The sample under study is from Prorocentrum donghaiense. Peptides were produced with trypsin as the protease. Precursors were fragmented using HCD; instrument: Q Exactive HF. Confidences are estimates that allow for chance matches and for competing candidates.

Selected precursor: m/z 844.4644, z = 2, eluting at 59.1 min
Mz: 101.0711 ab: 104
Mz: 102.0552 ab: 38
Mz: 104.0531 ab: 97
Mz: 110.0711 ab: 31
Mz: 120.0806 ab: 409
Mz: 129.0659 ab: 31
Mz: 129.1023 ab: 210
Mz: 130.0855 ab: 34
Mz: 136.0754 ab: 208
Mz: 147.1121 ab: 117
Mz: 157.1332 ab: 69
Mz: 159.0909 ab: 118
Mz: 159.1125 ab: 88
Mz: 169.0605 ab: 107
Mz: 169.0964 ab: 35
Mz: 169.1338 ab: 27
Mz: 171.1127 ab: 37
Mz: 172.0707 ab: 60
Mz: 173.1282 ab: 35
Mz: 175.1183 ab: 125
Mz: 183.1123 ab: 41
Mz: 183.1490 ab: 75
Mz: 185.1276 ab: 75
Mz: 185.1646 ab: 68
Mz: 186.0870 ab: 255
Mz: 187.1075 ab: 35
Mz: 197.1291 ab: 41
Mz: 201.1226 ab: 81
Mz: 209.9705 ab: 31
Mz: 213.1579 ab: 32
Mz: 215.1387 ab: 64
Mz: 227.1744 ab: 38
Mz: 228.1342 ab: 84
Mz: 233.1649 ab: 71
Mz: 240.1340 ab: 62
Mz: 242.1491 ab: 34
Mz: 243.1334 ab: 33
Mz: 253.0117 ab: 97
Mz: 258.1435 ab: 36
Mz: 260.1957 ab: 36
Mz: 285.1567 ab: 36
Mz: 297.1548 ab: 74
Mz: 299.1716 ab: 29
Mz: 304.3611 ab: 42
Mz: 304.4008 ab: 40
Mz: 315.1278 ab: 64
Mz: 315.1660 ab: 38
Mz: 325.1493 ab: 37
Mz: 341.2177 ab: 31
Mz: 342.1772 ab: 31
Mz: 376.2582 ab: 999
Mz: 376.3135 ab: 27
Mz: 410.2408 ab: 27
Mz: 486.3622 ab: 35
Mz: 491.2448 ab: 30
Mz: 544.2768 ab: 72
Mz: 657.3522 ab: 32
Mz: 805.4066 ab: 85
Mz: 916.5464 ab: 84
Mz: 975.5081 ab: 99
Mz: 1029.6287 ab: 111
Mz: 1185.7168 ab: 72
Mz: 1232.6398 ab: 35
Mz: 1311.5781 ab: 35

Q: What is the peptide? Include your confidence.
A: GQESTGVIAMIDLLIK
Confidence: very strong

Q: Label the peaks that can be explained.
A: 186.0870 [b2]; 129.1023 [y1-H2O]; 147.1121 [y1]; 1029.6287 [y9]; 169.0605 [b2-NH3]; 101.0711 [immonium Q]; 104.0531 [immonium M]; 916.5464 [y8]; 1185.7168 [y11]; 315.1278 [b3]; 102.0552 [immonium E]; 260.1957 [y2]; 486.3622 [y4]; 130.0855 [y1-NH3]

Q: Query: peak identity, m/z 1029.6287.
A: The peak at m/z 1029.6287 belongs to y9, i.e. the last 9 residues (IAMIDLLIK), charge 1+.

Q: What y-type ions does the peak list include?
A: y1, y2, y4, y8, y9 and y11.

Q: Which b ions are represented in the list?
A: b2 and b3.

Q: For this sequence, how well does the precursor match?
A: The error is -5.0 ppm relative to the theoretical m/z of 844.4686.